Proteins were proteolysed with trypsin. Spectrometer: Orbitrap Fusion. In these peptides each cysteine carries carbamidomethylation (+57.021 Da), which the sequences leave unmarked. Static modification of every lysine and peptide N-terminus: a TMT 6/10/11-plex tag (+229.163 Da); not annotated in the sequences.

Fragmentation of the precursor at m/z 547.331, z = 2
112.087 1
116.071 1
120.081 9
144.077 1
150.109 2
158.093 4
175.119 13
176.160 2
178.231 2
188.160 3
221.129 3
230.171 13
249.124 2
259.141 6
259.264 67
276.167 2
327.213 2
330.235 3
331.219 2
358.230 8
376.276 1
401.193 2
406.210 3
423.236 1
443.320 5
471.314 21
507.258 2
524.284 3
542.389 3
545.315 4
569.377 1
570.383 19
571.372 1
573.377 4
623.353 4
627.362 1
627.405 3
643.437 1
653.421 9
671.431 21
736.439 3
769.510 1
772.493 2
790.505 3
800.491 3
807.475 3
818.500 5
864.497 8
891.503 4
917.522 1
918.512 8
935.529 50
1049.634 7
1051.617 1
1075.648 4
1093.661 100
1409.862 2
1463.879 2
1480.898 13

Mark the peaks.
{"175.119": "y1 +R", "276.167": "y2 +T", "423.236": "y3 +F", "524.284": "y4 +T", "623.353": "y5 +V", "736.439": "y6 +I", "807.475": "y7 +A", "358.230": "b2 +GA", "471.314": "b3 +I", "570.383": "b4 +V", "671.431": "b5 +T", "818.500": "b6 +F", "158.093": "y1-NH3", "259.141": "y2-NH3", "406.210": "y3-NH3", "507.258": "y4-NH3", "653.421": "b5-H2O", "800.491": "b6-H2O", "330.235": "a2", "443.320": "a3", "542.389": "a4", "643.437": "a5", "790.505": "a6", "1093.661": "parent", "112.087": "imm(R-NH3)", "120.081": "imm(F)", "230.171": "tag ion"}

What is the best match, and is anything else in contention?
GAIVTFTR
Estimated confidence: confident

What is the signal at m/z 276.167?
That peak, m/z 276.167, is y2: the last 2 residues (TR), charge 1+.

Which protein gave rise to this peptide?
Uncharacterized oxidoreductase YhxC (yhxC, P40397), residues 195 to 202.

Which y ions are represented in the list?
y1, y2, y3, y4, y5, y6 and y7.

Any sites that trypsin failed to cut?
The peptide contains none.